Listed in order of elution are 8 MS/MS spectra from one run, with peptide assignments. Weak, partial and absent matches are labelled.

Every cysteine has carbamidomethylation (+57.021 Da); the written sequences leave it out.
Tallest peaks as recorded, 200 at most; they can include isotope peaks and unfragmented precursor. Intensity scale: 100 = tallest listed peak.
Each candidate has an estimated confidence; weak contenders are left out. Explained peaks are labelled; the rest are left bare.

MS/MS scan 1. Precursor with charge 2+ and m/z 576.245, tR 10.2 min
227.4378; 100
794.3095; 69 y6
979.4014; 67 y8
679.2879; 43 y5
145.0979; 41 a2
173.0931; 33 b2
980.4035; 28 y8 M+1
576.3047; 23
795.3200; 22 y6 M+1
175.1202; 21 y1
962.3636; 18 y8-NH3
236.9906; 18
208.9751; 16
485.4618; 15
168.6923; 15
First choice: ATGQDSCQER
Estimated probability: 90%
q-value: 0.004

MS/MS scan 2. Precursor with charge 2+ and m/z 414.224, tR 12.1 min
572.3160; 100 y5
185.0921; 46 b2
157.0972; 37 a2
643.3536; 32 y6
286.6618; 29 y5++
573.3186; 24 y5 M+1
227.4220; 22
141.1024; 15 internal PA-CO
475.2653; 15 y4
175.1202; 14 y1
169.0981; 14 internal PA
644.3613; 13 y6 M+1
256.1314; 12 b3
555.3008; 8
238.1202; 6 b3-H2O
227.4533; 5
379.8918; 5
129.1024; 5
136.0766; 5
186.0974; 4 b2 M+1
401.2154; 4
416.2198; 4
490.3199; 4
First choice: SPAPAQTR
Estimated probability: 98%
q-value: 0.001

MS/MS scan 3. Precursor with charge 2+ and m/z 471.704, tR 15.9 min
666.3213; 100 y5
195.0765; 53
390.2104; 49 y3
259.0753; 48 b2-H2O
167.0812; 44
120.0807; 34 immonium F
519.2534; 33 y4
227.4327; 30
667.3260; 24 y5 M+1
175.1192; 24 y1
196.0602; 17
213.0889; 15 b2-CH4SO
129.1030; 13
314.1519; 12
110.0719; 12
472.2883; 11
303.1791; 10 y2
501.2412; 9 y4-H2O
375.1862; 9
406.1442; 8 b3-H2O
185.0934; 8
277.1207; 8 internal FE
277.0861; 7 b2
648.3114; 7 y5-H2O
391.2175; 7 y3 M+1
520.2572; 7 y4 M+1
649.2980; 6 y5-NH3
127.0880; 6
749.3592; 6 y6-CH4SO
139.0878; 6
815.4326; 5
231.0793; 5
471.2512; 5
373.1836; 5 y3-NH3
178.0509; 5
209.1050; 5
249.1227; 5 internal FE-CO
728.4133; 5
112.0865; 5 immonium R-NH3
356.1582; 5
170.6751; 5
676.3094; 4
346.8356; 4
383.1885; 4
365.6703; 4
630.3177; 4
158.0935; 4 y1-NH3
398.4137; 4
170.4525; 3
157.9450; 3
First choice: EM[Oxidation]FESQR
Estimated probability: 99%
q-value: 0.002

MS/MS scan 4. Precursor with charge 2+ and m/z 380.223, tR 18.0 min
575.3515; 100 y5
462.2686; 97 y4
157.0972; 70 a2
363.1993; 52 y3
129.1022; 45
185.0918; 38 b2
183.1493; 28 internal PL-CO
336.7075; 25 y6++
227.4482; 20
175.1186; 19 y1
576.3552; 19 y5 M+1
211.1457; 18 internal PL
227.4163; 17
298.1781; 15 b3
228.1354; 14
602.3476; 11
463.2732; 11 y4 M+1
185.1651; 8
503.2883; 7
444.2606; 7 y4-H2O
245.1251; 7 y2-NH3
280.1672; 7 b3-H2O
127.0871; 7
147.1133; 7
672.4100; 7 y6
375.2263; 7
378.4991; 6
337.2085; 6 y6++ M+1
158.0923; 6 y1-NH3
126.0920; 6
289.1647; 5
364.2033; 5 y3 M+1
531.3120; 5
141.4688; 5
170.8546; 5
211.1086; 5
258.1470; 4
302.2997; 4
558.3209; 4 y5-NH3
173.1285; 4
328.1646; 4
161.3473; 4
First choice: SPLVTSR
Estimated probability: 98%
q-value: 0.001

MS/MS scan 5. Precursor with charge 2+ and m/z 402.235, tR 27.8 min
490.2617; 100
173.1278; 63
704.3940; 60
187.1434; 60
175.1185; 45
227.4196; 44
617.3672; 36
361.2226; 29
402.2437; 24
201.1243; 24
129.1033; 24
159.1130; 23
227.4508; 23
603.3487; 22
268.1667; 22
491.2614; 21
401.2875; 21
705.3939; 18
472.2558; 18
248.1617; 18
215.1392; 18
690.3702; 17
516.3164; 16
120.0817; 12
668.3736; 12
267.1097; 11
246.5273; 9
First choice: unassigned

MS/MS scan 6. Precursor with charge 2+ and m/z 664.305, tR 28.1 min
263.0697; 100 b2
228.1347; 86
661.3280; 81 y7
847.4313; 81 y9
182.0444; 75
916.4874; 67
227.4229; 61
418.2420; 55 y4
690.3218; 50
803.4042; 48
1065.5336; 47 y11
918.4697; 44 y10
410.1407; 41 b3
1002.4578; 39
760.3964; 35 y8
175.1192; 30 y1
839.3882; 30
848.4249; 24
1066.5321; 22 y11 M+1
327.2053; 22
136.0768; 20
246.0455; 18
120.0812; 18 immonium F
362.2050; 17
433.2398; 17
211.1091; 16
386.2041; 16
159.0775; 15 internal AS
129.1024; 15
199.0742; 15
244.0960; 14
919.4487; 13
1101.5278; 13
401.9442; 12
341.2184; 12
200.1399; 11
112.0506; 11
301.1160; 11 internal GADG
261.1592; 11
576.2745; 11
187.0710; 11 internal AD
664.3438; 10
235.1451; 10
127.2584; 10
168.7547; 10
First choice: DM[Oxidation]FASVGADGSVR
Estimated probability: 99%
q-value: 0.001
Another precursor seems to contribute: INVYYNEATGGK [z=2] - 228.13 [b2] | 327.21 [b3] | 362.21 [y4] | 433.24 [y5] | 839.39 [y8] | 1002.46 [y9] | 1101.53 [y10]

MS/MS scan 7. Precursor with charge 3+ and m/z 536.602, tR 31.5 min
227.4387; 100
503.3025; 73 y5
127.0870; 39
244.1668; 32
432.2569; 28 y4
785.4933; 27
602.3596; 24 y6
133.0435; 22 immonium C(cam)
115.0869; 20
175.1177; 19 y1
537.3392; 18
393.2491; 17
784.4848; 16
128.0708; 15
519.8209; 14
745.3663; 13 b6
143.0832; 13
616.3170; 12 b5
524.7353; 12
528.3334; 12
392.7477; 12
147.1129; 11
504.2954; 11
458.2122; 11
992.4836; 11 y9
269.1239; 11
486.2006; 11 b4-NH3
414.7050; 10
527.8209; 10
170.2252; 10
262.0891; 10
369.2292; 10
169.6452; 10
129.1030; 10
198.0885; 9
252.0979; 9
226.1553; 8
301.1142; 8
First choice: QM[Oxidation]QVLETCVATVGR
Estimated probability: 90%
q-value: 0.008

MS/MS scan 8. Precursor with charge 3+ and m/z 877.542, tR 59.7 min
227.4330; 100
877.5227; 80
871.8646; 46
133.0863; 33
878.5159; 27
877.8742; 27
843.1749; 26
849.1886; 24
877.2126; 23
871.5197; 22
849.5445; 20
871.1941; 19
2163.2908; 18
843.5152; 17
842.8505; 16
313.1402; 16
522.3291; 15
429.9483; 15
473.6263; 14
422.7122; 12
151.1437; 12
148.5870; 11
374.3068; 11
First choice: not identified

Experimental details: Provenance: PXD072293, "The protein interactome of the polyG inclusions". The sample was sourced from Homo sapiens. Digestion was done with trypsin. Instrument and fragmentation method: timsTOF Pro, HCD.